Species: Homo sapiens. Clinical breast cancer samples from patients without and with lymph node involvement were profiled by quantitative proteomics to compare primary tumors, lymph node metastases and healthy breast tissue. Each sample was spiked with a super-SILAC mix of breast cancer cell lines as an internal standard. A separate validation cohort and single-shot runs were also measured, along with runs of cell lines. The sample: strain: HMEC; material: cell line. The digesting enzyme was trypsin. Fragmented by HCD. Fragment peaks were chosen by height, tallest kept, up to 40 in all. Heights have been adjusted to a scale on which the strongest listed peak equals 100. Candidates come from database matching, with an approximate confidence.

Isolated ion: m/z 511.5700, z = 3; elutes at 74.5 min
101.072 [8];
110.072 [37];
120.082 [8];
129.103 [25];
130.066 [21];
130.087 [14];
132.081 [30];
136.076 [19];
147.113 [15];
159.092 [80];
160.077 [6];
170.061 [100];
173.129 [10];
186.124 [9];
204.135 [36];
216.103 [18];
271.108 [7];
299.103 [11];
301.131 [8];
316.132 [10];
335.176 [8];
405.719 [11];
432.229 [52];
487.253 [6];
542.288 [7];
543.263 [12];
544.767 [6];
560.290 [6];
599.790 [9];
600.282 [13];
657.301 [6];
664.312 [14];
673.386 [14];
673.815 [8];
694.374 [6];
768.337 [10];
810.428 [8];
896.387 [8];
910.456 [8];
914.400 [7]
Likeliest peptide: WEQ[Deamidated]DYHLQPMGK (prob. 0.90); alternatively WEQDYHLQPMGK picked at isotope +1 (prob. 0.05)
A deamidated peptide is hard to tell from a heavier isotope of the unmodified one.
Modified residues: deamidation on Q3
Calculated monoisotopic mass: 1531.6766 Da
Error: +7.6 ppm
Species: Homo sapiens
Measured neutral mass: 1531.688 Da
Order not shown by the fragments: H6-L7
Interpreted peaks, assuming the first:
101.072 → imm Q
110.072 → imm H
129.103 → y1-18
130.087 → y1-17
136.076 → imm Y
147.113 → y1
159.092 → imm W
186.124 → y2-18
204.135 → y2
301.131 → internal YH
316.132 → b2
335.176 → y3
405.719 → y7(2+)
432.229 → y4
487.253 → y8(2+)
543.263 → y5-17
544.767 → y9(2+)
560.290 → y5
600.282 → y10-18(2+)
673.815 → y11(2+)
810.428 → y7